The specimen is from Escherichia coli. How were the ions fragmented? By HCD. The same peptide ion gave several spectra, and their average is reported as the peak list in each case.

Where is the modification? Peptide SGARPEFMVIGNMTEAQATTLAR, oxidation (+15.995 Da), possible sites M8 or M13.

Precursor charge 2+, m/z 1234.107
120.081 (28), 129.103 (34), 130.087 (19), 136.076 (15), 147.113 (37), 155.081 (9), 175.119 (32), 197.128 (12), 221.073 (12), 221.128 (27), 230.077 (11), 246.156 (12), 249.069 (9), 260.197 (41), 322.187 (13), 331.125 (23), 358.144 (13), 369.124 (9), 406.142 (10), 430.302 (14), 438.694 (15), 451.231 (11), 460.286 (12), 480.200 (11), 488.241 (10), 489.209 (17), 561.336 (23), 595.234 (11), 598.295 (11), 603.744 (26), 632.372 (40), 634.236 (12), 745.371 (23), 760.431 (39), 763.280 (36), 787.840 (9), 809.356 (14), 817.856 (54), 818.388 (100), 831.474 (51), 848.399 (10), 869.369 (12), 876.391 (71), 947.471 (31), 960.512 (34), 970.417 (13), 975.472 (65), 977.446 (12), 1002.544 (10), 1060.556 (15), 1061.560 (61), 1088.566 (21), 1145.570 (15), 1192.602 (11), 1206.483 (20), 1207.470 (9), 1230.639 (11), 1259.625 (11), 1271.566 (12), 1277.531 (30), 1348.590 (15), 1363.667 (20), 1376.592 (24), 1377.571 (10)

Answer: M13 (SGARPEFMVIGNM[Oxidation]TEAQATTLAR). With the modification on M13 there is a fit to b8 at 876.391, b9 at 975.472 and b10 at 1088.566; with it on M8 there is not.

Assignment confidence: 0.99
Peaks accounted for: 120.081 [imm F], 175.119 [y1], 246.156 [y2], 460.286 [y4], 561.336 [y5], 598.295 [b6], 632.372 [y6], 745.371 [b7], 760.431 [y7], 831.474 [y8], 848.399 [a8], 876.391 [b8], 947.471 [a9], 960.512 [y9], 975.472 [b9], 1060.556 [a10], 1061.560 [y10], 1088.566 [b10], 1145.570 [b11], 1259.625 [b12]